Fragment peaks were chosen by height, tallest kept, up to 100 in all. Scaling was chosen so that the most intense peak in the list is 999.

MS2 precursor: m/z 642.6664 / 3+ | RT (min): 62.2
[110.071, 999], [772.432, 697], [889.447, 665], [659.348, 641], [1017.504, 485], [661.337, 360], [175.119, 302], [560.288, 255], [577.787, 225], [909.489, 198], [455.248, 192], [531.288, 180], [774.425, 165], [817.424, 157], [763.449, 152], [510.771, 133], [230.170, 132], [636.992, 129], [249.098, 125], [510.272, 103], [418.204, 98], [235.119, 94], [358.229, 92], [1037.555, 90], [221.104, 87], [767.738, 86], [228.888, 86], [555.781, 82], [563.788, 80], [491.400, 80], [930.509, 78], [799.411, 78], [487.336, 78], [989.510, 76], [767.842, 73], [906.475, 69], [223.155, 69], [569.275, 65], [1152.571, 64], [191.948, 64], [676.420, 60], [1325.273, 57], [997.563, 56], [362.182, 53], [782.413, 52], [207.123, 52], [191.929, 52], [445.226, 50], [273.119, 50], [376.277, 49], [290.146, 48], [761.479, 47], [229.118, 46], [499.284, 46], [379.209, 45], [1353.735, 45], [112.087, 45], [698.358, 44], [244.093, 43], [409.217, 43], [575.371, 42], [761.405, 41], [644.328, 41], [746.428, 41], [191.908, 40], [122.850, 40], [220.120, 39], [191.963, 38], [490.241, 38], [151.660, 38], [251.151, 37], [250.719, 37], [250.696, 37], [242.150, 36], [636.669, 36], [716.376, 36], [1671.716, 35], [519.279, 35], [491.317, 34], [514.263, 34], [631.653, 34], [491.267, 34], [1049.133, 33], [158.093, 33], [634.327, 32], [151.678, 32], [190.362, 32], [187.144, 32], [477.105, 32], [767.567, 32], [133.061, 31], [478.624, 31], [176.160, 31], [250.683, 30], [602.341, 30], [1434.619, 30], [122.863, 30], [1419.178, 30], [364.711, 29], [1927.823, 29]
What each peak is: y1 = 175.119, y2 = 290.146, y3 = 418.204, y4 = 531.288, y5 = 659.348, y6 = 772.432, y7 = 909.489, y7++ = 455.248, y8 = 1037.555, y8++ = 519.279, y9 = 1152.571, b1 = 358.229, b3 = 560.288, b4 = 661.337, b5 = 774.425, b6 = 889.447, b7 = 1017.504, b8++ = 577.787, b9++ = 634.327, b10++ = 698.358, y1-NH3 = 158.093, y2-NH3 = 273.119, y4-NH3 = 514.263, y8-H2O++ = 510.272, b8-NH3++ = 569.275, a5 = 746.428, a7 = 989.510, precursor-H2O+++ = 636.669, precursor-NH3+++ = 636.992, HI-CO internal = 223.155, LD internal = 229.118, IQ internal = 242.150, DQ internal = 244.093, HI internal = 251.151, QHI internal = 379.209, immonium H = 110.071, immonium R-NH3 = 112.087, whole tag = 230.170, y8-H2O++ iso1 = 510.771
Putative peptide: (+229.16)-QSDTLDQHIQLQDR
Posterior probability: 99%
Modified residues: a TMT 6/10/11-plex tag on the N-terminus
Formula: C77[13C]4H133N24[15N]O29
Theoretical neutral mass: 1924.9806 Da
Stretches of unproven order: S2-D3

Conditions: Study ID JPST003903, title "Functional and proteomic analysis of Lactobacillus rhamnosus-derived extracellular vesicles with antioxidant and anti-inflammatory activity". Organism: Lacticaseibacillus rhamnosus. The study compares the proteomes of naturally secreted extracellular vesicles (EVs) and artificially generated cell-derived vesicles (CDVs) from a water kefir isolate of Lactobacillus rhamnosus. The vesicle types were also compared in antioxidant and anti-inflammatory cell assays. Six samples were TMT 6-plex labelled and pooled into one LC-MS/MS run. The digest was prepared with trypsin. The spectra were recorded with HCD fragmentation.